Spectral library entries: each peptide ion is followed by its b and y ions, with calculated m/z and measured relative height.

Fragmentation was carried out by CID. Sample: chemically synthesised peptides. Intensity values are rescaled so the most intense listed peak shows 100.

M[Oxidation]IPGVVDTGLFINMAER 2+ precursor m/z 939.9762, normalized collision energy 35
809.917:100.0 [y15^2+];1618.826:7.4 [y15]
1266.615:7.2 [y11];1365.683:7.2 [y12]
880.435:5.0 [y7];620.282:4.8 [y5]
1151.588:4.1 [y10];1050.540:3.6 [y9]
733.366:2.9 [y6];999.518:2.6 [b10]
613.338:2.2 [b6];514.269:2.2 [b5]
1259.670:1.9 [b12];829.412:1.6 [b8]
886.434:1.6 [b9];1146.586:1.2 [b11]
993.519:1.1 [y8];375.199:0.8 [y3]
728.365:0.8 [b7];506.239:0.8 [y4]
1504.754:0.7 [b14];633.811:0.7 [y11^2+]
1521.773:0.6 [y14];1704.833:0.6 [b16]
866.459:0.4 [y16^2+];1464.752:0.4 [y13]
304.162:0.4 [y2];1373.713:0.3 [b13]
415.201:0.3 [b4];761.390:0.2 [y14^2+]
1575.791:0.2 [b15];358.180:0.1 [b3]
683.345:0.1 [y12^2+];497.263:0.1 [y8^2+]
576.298:0.1 [y10^2+];1731.910:0.1 [y16]

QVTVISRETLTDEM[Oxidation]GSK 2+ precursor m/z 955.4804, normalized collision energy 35
1343.717:100.0 [b12];891.451:62.5 [y16^2+]
1127.642:44.8 [b10];567.244:43.1 [y5]
783.319:34.2 [y7];896.403:31.1 [y8]
882.428:25.8 [b16^2+];913.510:25.8 [b8]
1228.690:23.9 [b11];841.917:23.1 [y15^2+]
784.468:19.7 [b7];682.271:19.6 [y6]
810.401:17.6 [b14^2+];1472.759:17.1 [b13]
997.451:16.0 [y9];1014.558:15.6 [b9]
438.202:12.4 [y4];791.393:11.7 [y14^2+]
838.912:10.3 [b15^2+];1126.493:9.4 [y10]
1369.626:9.3 [y12];1619.795:7.4 [b14]
291.166:6.1 [y3];1482.710:4.8 [y13]
1763.848:4.6 [b16];428.250:4.5 [b4]
1682.827:4.0 [y15];1282.594:3.9 [y11]
685.317:3.9 [y12^2+];541.334:3.6 [b5]
1676.816:3.5 [b15];736.883:3.4 [b13^2+]
672.362:3.2 [b12^2+];564.325:3.0 [b10^2+]
741.859:2.4 [y13^2+];329.182:2.0 [b3]
1581.779:1.7 [y14];499.229:1.3 [y9^2+]
628.366:1.3 [b6];1781.895:1.2 [y16]
641.801:1.1 [y11^2+];614.848:1.1 [b11^2+]
457.259:0.7 [b8^2+]

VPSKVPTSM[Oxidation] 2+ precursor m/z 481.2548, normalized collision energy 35
431.721:100.0 [y8^2+];765.381:72.9 [y7]
451.186:41.5 [y4];511.324:27.0 [b5]
197.128:22.4 [b2];862.434:19.3 [y8]
550.254:16.2 [y5];412.255:13.3 [b4]
796.456:12.8 [b8];253.085:8.3 [y2]
678.349:6.6 [y6];166.053:6.3 [y1]
709.424:4.4 [b7];608.377:2.9 [b6]
284.160:2.0 [b3];354.133:1.8 [y3]
398.732:1.0 [b8^2+];383.194:0.8 [y7^2+]
355.216:0.5 [b7^2+];304.692:0.2 [b6^2+]
256.166:0.1 [b5^2+];206.631:0.1 [b4^2+]